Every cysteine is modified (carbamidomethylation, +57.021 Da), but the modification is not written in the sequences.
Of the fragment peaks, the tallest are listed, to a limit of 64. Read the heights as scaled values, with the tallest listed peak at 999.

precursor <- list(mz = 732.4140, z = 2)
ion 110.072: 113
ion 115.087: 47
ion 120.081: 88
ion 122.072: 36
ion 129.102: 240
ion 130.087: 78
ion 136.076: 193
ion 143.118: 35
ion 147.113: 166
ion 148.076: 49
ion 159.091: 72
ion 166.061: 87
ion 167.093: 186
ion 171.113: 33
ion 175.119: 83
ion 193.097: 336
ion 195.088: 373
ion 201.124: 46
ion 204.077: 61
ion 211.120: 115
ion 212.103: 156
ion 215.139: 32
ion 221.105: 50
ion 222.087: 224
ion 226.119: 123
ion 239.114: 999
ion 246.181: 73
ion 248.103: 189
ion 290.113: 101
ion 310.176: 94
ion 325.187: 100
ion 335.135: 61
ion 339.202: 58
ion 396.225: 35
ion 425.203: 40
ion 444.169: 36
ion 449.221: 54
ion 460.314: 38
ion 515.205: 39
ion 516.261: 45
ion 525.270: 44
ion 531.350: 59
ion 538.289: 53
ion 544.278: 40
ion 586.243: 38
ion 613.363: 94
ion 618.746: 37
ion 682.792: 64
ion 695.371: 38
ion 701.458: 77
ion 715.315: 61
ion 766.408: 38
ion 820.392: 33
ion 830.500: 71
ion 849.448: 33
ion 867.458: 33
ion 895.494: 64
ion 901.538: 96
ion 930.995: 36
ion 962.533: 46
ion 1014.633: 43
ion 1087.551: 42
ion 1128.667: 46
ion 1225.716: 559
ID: THPNLAEGIATLVK
Conf.: 0.99
Calculated monoisotopic mass: 1462.8144 Da; Mass error: -0.6 ppm; Organism: Moorella thermoacetica
Ion assignments: 239.114 (b2); 1225.716 (y12); 129.102 (y1-H2O); 147.113 (y1); 212.103 (PN internal); 211.120 (a2); 110.072 (imm. H); 325.187 (PNL internal); 901.538 (y9); 613.363 (y12^2); 130.087 (y1-NH3); 701.458 (y7); 246.181 (y2); 830.500 (y8); 531.350 (y5); 221.105 (b2-H2O); 1128.667 (y11); 525.270 (PNLAE internal); 1014.633 (y10); 1087.551 (b11-H2O); 544.278 (b11-H2O^2); 460.314 (y4); 143.118 (GI-CO internal); 396.225 (PNLA internal); 820.392 (b8); 171.113 (GI internal); 215.139 (TL internal)

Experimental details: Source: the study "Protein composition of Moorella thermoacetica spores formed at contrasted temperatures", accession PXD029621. Origin (species): Moorella thermoacetica ATCC 39073. enzyme=trypsin. Fragment spectra were generated by HCD and measured on Exactive Plus.